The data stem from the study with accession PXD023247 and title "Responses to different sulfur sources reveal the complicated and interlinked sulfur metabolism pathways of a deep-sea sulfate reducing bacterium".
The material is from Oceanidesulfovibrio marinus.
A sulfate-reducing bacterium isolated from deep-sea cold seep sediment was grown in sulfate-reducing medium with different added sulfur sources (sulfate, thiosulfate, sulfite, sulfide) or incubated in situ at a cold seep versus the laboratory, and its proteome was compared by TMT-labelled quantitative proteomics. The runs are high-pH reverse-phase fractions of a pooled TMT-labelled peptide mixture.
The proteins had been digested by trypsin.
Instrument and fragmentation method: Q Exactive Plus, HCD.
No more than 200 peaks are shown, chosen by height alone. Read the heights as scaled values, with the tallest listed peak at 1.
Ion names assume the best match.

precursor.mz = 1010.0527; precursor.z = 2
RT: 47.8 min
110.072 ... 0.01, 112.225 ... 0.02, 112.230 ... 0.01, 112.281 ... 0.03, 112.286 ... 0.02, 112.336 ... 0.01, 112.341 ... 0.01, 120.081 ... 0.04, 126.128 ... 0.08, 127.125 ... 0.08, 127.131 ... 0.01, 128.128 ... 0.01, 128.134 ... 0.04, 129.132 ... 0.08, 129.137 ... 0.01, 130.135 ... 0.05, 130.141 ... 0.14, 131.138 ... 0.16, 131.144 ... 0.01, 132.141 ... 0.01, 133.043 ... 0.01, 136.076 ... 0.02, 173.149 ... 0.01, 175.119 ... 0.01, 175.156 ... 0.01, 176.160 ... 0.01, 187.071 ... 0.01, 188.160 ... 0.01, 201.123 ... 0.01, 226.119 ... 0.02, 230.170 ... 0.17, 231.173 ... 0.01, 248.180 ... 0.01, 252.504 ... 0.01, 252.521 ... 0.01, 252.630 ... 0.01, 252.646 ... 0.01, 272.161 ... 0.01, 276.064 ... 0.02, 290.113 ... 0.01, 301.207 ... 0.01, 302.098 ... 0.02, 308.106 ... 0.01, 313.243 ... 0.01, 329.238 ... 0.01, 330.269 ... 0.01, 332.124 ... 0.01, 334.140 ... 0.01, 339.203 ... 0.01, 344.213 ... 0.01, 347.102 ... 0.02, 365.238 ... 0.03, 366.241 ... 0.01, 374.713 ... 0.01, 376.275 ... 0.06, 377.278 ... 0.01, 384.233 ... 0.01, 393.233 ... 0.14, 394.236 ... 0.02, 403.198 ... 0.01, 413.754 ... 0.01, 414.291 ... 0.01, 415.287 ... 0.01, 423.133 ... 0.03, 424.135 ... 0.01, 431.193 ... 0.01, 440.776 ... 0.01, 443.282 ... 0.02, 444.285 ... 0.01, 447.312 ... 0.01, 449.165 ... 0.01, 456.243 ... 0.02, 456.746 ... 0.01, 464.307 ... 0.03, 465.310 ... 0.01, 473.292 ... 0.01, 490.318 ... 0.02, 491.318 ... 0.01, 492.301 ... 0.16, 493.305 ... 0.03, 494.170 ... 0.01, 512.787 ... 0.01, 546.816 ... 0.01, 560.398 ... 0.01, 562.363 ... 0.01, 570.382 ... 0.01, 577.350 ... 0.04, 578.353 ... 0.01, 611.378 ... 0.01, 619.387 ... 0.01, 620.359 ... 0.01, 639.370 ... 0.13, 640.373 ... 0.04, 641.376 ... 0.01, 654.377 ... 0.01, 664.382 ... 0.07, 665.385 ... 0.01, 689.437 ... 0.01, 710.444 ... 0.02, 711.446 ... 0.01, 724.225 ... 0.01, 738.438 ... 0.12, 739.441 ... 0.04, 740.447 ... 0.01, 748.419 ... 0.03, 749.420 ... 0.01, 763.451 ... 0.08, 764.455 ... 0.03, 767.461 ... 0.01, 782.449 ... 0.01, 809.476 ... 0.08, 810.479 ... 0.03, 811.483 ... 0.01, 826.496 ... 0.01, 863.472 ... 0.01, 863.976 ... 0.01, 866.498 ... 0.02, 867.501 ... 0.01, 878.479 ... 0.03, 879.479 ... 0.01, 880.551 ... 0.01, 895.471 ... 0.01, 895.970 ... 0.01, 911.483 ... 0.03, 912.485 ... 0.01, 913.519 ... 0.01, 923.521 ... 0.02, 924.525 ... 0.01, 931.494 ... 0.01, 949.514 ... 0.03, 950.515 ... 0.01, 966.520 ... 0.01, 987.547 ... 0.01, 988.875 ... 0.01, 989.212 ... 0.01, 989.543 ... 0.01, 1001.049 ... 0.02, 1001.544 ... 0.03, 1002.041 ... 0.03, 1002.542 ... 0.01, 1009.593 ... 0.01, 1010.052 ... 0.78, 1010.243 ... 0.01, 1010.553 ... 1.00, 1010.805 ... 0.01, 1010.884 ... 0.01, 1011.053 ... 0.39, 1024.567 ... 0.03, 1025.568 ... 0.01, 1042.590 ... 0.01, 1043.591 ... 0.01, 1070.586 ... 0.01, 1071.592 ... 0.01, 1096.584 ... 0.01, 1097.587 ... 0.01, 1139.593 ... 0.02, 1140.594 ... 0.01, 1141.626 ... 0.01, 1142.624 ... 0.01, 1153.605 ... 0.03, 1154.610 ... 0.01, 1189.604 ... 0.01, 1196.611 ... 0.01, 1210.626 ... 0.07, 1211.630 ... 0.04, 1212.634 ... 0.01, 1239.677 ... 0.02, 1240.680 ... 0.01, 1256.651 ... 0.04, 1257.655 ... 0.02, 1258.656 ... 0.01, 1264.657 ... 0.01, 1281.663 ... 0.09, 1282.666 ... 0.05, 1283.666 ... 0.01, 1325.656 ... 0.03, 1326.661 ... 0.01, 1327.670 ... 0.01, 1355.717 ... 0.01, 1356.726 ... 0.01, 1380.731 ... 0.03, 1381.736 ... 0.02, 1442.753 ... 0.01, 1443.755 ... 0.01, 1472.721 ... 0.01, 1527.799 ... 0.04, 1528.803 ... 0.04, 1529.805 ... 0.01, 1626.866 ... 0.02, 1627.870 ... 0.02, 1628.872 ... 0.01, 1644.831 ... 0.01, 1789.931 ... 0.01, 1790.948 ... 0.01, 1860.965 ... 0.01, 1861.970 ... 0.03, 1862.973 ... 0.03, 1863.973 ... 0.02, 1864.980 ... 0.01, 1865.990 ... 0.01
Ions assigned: y(1) +K[TMT6plex] (376.275), y(2) +N (490.318), y(3) +S (577.350), y(4) +S (664.382), y(5) +V (763.451), y(6) +D (878.479), y(7) +A (949.514), y(8) +F (1096.584), y(9) +G (1153.605), y(10) +G (1210.626), y(11) +A (1281.663), y(12) +V (1380.731), y(13) +F (1527.799), y(14) +V (1626.866), b(1) +[TMT6plex]-Y (393.233), b(2) +V (492.301), b(3) +F (639.370), b(4) +V (738.438), b(5) +A (809.476), b(6) +G (866.498), b(7) +G (923.521), b(8) +F (1070.586), b(9) +A (1141.626), b(10) +D (1256.651), b(11) +V (1355.717), b(12) +S (1442.753), y(2)-NH3 (473.292), a(1) (365.238), a(2) (464.307), a(3) (611.378), a(4) (710.444), a(8) (1042.590), prec-H2O++ (1001.049), prec-NH3++ (1001.544), prec++ (1010.052), int. AD (187.071), int. FAD (334.140), Imm-F (120.081), Imm-Y (136.076), tag ion (230.170), reporter ion (126.128), reporter ion (127.125), reporter ion (127.131), reporter ion (128.128), reporter ion (128.134), reporter ion (129.132), reporter ion (129.137), reporter ion (130.135), reporter ion (130.141), reporter ion (131.138), reporter ion (131.144), reporter ion 13C (132.141), tag ion 13C (231.173), a(1) 13C (366.241), y(1) 13C (377.278), b(1) 13C (394.236), a(2) 13C (465.310), y(2) 13C (491.318), b(2) 13C (493.305), y(3) 13C (578.353), b(3) 13C (640.373), b(3) 13C2 (641.376), y(4) 13C (665.385), a(4) 13C (711.446), b(4) 13C (739.441), b(4) 13C2 (740.447), y(5) 13C (764.455), b(5) 13C (810.479), b(5) 13C2 (811.483), b(6) 13C (867.501), y(6) 13C (879.479), b(7) 13C (924.525), y(7) 13C (950.515), prec-NH3++ 13C (1002.041), prec-NH3++ 13C2 (1002.542), prec++ 13C (1010.553), prec++ 13C2 (1011.053), a(8) 13C (1043.591), b(8) 13C (1071.592), y(8) 13C (1097.587), b(9) 13C (1142.624), y(9) 13C (1154.610), y(10) 13C (1211.630), y(10) 13C2 (1212.634), b(10) 13C (1257.655), b(10) 13C2 (1258.656), y(11) 13C (1282.666), y(11) 13C2 (1283.666), b(11) 13C (1356.726), y(12) 13C (1381.736), b(12) 13C (1443.755), y(13) 13C (1528.803), y(13) 13C2 (1529.805), y(14) 13C (1627.870), y(14) 13C2 (1628.872)
Interpretation: [TMT6plex]-YVFVAGGFADVSSNK[TMT6plex] 0.99
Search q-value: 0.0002
Protein: ATP synthase epsilon chain (atpC, A0A6P1ZNR2)
Precursor neutral mass: 2018.091 Da
Order not fixed by the main ion series: none
Likely also present: [TMT6plex]-NVPNLLETEPQLYVEM[Oxidation]SHELAK[TMT6plex]/3 at m/z 1010.21, with b(2) (443.282), y(2) (447.312), y(3) (560.398), b(4) (654.377), y(4) (689.437), b(5) (767.461), y(5) (826.496), b(6) (880.551), b(7) (1009.593), y(8) (1189.604), b(9) (1239.677), y(13) (1789.931)